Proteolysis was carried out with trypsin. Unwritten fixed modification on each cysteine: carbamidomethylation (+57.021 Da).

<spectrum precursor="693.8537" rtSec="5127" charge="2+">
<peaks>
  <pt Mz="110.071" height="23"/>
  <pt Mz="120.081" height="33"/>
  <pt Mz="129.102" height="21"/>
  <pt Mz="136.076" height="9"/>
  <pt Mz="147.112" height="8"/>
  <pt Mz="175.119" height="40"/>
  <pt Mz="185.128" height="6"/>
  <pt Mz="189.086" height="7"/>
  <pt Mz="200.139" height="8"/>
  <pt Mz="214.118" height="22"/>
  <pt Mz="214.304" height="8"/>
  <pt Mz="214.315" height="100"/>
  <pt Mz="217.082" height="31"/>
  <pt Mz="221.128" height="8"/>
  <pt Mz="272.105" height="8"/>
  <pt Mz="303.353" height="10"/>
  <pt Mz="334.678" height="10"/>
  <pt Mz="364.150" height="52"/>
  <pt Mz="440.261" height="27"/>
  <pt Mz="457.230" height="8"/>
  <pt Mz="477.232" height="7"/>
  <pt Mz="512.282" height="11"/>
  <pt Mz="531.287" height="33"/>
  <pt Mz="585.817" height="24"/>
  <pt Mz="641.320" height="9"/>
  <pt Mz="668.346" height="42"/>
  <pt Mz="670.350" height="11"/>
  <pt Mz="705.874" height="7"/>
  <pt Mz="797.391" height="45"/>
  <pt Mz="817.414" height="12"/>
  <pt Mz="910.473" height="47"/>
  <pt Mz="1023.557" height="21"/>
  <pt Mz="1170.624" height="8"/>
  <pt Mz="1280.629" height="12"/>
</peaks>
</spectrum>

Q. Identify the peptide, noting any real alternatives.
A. SEFLLEHGAIDR (firm)

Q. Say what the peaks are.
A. 110.071 imm(H), 120.081 imm(F), 175.119 y1, 185.128 AI internal, 189.086 a2, 217.082 b2, 334.678 y6++, 364.150 b3, 477.232 b4, 512.282 y9++, 531.287 y5, 585.817 y10++, 668.346 y6, 797.391 y7, 910.473 y8, 1023.557 y9, 1170.624 y10

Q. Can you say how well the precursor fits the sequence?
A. By calculation the m/z is 693.8542, which means an error of -0.8 ppm.

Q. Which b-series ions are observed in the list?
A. b2, b3 and b4.

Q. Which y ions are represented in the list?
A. y1, y5, y6, y7, y8, y9 and y10.

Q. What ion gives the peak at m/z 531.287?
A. That's y5 at m/z 531.287, in other words the last 5 residues (GAIDR), charge 1+.